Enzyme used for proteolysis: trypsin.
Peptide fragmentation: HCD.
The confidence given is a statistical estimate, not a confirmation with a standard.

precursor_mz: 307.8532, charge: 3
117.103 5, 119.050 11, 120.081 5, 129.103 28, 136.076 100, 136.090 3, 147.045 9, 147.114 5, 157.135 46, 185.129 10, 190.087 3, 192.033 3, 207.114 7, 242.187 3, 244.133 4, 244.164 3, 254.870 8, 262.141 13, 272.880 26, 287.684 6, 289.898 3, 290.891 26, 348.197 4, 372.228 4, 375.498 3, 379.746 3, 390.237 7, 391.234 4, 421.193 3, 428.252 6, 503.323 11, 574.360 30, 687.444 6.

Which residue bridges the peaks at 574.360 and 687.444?
The gap comes to 113.084. The residue that fits is leucine or isoleucine (L/I), residue mass 113.084.

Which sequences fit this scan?
YALALKDK (almost certain)

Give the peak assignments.
y1 147.11 | y2 262.14 | y3 390.24 | y4 503.32 | y5 574.36 | y5++ 287.68 | y6 687.44 | y7++ 379.75 | b3 348.20 | y1-H2O 129.10 | y2-H2O 244.13 | y3-H2O 372.23 | a2 207.11 | AL-CO internal 157.14 | AL internal 185.13 | LK internal 242.19 | ALKD internal 428.25 | imm. Y 136.08

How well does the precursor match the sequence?
Theory gives m/z 307.8516; the error is then +5.0 ppm.

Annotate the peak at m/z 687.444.
The m/z 687.444 peak is y6, meaning the last 6 residues (LALKDK), charge 1+.